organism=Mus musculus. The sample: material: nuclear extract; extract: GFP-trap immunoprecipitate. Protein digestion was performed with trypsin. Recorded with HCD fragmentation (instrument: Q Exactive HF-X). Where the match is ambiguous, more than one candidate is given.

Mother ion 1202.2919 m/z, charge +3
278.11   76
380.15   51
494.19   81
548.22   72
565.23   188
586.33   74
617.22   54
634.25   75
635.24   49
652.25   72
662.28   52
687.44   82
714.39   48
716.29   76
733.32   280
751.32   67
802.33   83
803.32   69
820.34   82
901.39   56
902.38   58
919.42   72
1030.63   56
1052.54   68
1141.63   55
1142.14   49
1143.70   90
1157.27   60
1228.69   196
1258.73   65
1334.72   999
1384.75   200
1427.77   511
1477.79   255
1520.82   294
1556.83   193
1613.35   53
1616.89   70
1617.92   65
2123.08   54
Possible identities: {"TDYNASVSVPDSSGPERILSISADIETIGEILKK": 0.90}
Modified residues: none | Molecular formula: C156H258N40O57 | Monoisotopic mass: 3603.8520 Da | Error: +0.5 ppm | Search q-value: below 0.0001 | From protein: Heterogeneous nuclear ribonucleoprotein K (Hnrnpk, P61979) | Position in protein: 70-103 | Residues the ladder does not order: T1-Y3, S8-V9, P10-D11, S12-L19, S20-A23, E26-I28, G29-K34
Labelled peaks: internal YN at 278.11 | b(3) at 380.15 | b(4) at 494.19 | b(5) at 565.23 | b(6)-H2O at 634.25 | b(6)-NH3 at 635.24 | b(6) at 652.25 | y(6) at 687.44 | b(7)-H2O at 733.32 | b(7) at 751.32 | b(8)-H2O at 820.34 | b(9)-H2O at 919.42 | y(9) at 1030.63 | y(10) at 1143.70 | y(23)(2+) at 1228.69 | y(11) at 1258.73 | y(25)(2+) at 1334.72 | y(27)(2+) at 1427.77 | y(29)(2+) at 1520.82 | y(31)(2+) at 1613.35 | y(15) at 1616.89